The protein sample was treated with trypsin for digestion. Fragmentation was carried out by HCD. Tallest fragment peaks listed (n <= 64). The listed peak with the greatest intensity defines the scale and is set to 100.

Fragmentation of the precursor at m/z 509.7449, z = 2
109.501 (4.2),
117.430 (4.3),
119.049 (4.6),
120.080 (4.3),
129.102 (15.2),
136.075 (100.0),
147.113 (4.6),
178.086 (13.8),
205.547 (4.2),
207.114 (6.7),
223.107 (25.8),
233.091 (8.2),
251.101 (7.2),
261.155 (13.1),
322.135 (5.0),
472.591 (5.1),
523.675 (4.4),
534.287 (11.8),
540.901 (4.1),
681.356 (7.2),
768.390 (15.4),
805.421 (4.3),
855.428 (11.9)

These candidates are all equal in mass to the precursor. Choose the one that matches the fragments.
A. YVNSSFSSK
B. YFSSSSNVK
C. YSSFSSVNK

YSSFSSVNK, choice C. Matching b and y ions: 2 for A, 3 for B and 7 for C.

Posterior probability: 99%
Annotated peaks:
147.113 y1
261.155 y2
534.287 y5
681.356 y6
768.390 y7
855.428 y8
251.101 b2
129.102 y1-H2O
233.091 b2-H2O
223.107 a2
120.080 immonium F
136.075 immonium Y